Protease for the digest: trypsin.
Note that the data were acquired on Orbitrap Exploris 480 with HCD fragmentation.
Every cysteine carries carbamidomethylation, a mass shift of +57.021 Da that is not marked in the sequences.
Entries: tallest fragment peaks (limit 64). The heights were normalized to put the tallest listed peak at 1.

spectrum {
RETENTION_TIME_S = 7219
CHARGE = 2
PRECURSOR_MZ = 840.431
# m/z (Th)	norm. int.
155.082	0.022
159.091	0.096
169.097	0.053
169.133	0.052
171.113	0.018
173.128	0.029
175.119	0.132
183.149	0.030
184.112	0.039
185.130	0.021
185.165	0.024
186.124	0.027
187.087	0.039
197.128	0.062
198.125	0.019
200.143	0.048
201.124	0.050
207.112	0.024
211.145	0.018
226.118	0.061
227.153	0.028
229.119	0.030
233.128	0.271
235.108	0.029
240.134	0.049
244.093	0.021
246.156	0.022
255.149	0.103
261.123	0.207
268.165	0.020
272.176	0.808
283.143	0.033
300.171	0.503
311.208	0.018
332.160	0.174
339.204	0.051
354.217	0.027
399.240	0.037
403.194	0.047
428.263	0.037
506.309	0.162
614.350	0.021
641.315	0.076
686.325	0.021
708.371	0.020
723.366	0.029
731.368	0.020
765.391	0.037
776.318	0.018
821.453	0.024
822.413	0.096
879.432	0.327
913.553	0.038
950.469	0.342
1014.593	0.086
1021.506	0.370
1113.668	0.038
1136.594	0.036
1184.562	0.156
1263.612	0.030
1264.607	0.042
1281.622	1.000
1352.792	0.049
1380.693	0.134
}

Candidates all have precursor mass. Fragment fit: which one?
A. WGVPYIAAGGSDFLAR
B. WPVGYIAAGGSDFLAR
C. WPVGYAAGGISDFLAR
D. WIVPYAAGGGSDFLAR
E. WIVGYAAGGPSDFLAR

Answer D: WIVPYAAGGGSDFLAR. Matched b and y ions by option: 6 for A, 6 for B, 5 for C, 15 for D and 9 for E.

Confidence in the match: secure
Fragment assignments: 1281.62 [y13]; 272.18 [a2]; 300.17 [b2]; 1021.51 [y11]; 950.47 [y10]; 879.43 [y9]; 233.13 [int PY-CO]; 261.12 [int PY]; 332.16 [int PYA]; 506.31 [y4]; 1184.56 [y12]; 1380.69 [y14]; 175.12 [y1]; 822.41 [y8]; 159.09 [Imm-W]; 641.32 [y13++]; 197.13 [int VP]; 169.13 [int VP-CO]; 403.19 [y8-NH3++]; 1264.61 [y13-NH3]; 765.39 [y7]; 399.24 [b3]; 1263.61 [y13-H2O]; 235.11 [int YA]; 207.11 [int YA-CO]; 246.16 [y2]; 185.13 [int LA]; 708.37 [y6]